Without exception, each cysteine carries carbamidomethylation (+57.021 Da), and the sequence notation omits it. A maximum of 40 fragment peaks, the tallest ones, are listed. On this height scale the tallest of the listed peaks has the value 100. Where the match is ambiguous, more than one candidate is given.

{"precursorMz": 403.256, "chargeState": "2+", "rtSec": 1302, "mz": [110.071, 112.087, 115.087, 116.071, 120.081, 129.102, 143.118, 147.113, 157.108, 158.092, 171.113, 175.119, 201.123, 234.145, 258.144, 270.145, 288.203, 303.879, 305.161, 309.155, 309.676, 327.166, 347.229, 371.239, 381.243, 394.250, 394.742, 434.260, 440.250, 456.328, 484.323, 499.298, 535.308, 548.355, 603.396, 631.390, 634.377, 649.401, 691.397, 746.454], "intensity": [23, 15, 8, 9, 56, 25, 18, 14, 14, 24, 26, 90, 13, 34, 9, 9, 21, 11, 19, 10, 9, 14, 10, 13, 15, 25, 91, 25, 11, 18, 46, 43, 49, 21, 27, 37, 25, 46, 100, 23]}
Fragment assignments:
  112.087 immonium R-NH3
  120.081 immonium F
  157.108 y1-H2O
  158.092 y1-NH3
  175.119 y1
  305.161 y2-NH3
  371.239 b4
  394.250 parent-H2O 2+
  394.742 parent-NH3 2+
  456.328 a5
  484.323 b5
  603.396 a6
  631.390 b6
Possible sequences:
1. KKGGLFR	moderate, 75%
2. other	very low, 25%
Measured neutral mass: 804.497 Da

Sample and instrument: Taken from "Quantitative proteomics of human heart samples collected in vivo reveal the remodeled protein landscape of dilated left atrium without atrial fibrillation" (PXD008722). Sample origin: Homo sapiens. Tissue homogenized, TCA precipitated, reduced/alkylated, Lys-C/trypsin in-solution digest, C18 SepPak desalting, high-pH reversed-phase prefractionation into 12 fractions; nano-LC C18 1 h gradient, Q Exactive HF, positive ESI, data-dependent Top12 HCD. Experimental condition: material: right atrium biopsy; clinical group: mitral valve regurgitation; fraction: 5. The digestion used trypsin. The peptide ions were fragmented by HCD.